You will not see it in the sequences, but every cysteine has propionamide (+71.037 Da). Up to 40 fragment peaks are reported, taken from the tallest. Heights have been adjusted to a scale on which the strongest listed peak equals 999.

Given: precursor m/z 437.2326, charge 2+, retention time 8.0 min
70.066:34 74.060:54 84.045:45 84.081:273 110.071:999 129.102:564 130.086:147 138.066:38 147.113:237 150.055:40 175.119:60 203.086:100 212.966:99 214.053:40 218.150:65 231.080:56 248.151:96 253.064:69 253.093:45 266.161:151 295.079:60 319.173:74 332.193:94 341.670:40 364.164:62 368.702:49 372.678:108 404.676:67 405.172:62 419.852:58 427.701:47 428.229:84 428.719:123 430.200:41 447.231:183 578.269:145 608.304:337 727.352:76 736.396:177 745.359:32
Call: HKFENAK
Posterior probability: 99%
Other contenders: none
Modifications: none; Chemical formula: C39H60N12O11; Monoisotopic mass: 872.4505 Da; Precursor error: +0.2 ppm; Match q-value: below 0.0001; From protein: Glutamyl aminopeptidase (ENPEP, Q32LQ0); Protein's organism: Bos taurus; Stretches of unproven order: F3-E4
Fragment matches:
84.045 imm. E-H2O
84.081 imm. K-NH3
110.071 imm. H
129.102 y1-H2O
130.086 y1-NH3
147.113 y1
218.150 y2
248.151 b2-H2O
266.161 b2
332.193 y3
368.702 y6++
428.229 precursor-H2O++
428.719 precursor-NH3++
608.304 y5
727.352 b6
736.396 y6

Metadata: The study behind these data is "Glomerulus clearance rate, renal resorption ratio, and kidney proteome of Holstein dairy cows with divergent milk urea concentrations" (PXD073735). Source species: Bos taurus. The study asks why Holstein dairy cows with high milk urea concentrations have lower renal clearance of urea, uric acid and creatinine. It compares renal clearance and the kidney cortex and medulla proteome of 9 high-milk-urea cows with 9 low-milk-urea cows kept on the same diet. Conditions of this sample: strain: German Holstein; material: kidney cortex and medulla; medium: total mixed ration, 15% crude protein. Digestion enzyme: trypsin. The instrument used was Q Exactive HF.